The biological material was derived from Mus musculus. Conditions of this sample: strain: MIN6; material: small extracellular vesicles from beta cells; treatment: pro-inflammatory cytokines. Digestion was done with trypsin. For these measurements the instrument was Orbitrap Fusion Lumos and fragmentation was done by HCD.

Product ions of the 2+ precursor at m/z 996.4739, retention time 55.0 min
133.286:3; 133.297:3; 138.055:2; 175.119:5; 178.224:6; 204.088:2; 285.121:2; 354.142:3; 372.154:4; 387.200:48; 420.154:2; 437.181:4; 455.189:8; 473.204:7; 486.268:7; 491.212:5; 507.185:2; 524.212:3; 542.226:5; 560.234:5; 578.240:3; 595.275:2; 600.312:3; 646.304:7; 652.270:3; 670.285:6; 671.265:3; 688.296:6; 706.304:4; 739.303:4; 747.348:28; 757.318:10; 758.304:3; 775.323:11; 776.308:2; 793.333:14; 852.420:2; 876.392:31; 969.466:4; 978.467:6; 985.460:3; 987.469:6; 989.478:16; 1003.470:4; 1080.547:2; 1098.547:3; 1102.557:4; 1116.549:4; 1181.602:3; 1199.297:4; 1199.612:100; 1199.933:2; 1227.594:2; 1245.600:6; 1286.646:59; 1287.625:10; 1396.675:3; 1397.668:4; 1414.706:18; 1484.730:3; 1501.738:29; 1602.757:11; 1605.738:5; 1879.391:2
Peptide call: SGGSTTSQSPLLETC[Carbamidomethyl]VPDR (99%)
Monoisotopic mass: 1990.9266 Da; Precursor error: +3.3 ppm; Share of listed intensity explained: 80%; Bond coverage: 13 of 18; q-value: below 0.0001
Matched peaks: y1 175.119 | y3 387.200 | y4 486.268 | y5 646.304 | y6 747.348 | y7 876.392 | y8 989.478 | y9 1102.557 | y10 1199.612 | y10^2+ 600.312 | y11 1286.646 | y12 1414.706 | y13 1501.738 | y15^2+ 852.420 | b6 491.212 | b7 578.240 | b8 706.304 | b9 793.333 | b11 1003.470 | b12 1116.549 | b13 1245.600 | b16 1605.738 | y10-H2O 1181.602 | y12-H2O 1396.675 | y12-NH3 1397.668 | b5-H2O 372.154 | b6-H2O 473.204 | b7-H2O 560.234 | b8-H2O 688.296 | b9-H2O 775.323 | b9-NH3 776.308 | b11-H2O 985.460 | b12-H2O 1098.547 | b13-H2O 1227.594 | p-H2O^2+ 987.469